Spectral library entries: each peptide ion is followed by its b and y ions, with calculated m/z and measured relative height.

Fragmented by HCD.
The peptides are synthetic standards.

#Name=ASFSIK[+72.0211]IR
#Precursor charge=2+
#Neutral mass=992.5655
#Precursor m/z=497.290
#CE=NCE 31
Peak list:
pic 159.076 / 36 b2
pic 175.119 / 34 y1
pic 288.203 / 16 y2
pic 301.205 / 13 y4^2+
pic 306.145 / 8 b3
pic 344.721 / 2 y5^2+
pic 393.177 / 5 b4
pic 418.255 / 6 y6^2+
pic 488.319 / 51 y3
pic 601.403 / 46 y4
pic 688.435 / 100 y5
pic 835.504 / 31 y6
pic 922.536 / 16 y7

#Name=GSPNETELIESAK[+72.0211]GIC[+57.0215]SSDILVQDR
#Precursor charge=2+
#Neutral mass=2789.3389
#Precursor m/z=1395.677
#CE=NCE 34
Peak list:
pic 175.119 / 100 y1
pic 290.146 / 20 y2
pic 418.204 / 69 y3
pic 517.273 / 36 y4
pic 630.357 / 33 y5
pic 715.289 / 10 b7
pic 743.441 / 45 y6
pic 828.373 / 22 b8
pic 858.468 / 9 y7
pic 941.457 / 15 b9
pic 945.500 / 20 y8
pic 1032.532 / 28 y9
pic 1362.668 / 23 y12
pic 1849.896 / 56 y16

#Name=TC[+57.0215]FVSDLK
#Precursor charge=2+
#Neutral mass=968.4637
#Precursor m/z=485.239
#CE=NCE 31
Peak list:
pic 147.113 / 38 y1
pic 260.197 / 60 y2
pic 262.086 / 51 b2
pic 281.166 / 1 y5^2+
pic 375.224 / 7 y3
pic 409.154 / 11 b3
pic 434.715 / 9 y7^2+
pic 462.256 / 36 y4
pic 508.222 / 4 b4
pic 561.324 / 37 y5
pic 708.393 / 100 y6
pic 710.281 / 1 b6
pic 823.365 / 1 b7
pic 868.423 / 12 y7

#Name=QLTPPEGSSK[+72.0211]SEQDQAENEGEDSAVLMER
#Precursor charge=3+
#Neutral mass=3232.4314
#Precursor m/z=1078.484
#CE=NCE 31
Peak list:
pic 175.119 / 31 y1
pic 242.150 / 72 b2
pic 304.162 / 38 y2
pic 343.198 / 62 b3
pic 435.202 / 68 y3
pic 440.250 / 1 b4
pic 537.303 / 2 b5
pic 548.286 / 100 y4
pic 618.282 / 1 y11^2+
pic 647.354 / 28 y5
pic 657.315 / 3 b12^2+
pic 666.346 / 8 b6
pic 675.304 / 1 y12^2+
pic 718.392 / 15 y6
pic 721.344 / 1 b13^2+
pic 723.367 / 2 b7
pic 775.344 / 5 y14^2+
pic 778.857 / 2 b14^2+
pic 805.424 / 26 y7
pic 810.399 / 14 b8
pic 839.373 / 1 y15^2+
pic 878.405 / 5 b16^2+
pic 897.431 / 14 b9
pic 920.451 / 37 y8
pic 960.916 / 4 y17^2+
pic 999.948 / 1 b18^2+
pic 1049.493 / 11 y9
pic 1064.469 / 8 b19^2+
pic 1068.953 / 1 y19^2+
pic 1097.547 / 18 b10
pic 1106.515 / 71 y10
pic 1235.557 / 12 y11
pic 1313.622 / 11 b12
pic 1343.583 / 8 b25^2+
pic 1349.600 / 29 y12
pic 1397.601 / 1 y25^2+
pic 1441.681 / 6 b13
pic 1446.128 / 23 y26^2+
pic 1465.646 / 1 b27^2+
pic 1478.643 / 12 y13
pic 1549.680 / 9 y14
pic 1556.708 / 2 b14
pic 1684.766 / 1 b15
pic 1755.803 / 1 b16
pic 1792.765 / 1 y16

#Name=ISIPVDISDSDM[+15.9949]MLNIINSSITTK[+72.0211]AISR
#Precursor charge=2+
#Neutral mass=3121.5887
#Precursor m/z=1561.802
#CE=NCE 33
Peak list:
pic 175.119 / 24 y1
pic 201.123 / 10 b2
pic 262.151 / 40 y2
pic 375.235 / 21 y3
pic 411.260 / 4 b4
pic 446.272 / 49 y4
pic 510.329 / 5 b5
pic 625.356 / 14 b6
pic 646.388 / 30 y5
pic 747.436 / 26 y6
pic 848.484 / 62 y7
pic 961.568 / 16 y8
pic 1048.600 / 29 y9
pic 1135.632 / 39 y10
pic 1249.675 / 100 y11
pic 1362.759 / 83 y12
pic 1420.633 / 5 b13
pic 1475.843 / 27 y13
pic 1589.886 / 33 y14
pic 1702.970 / 21 y15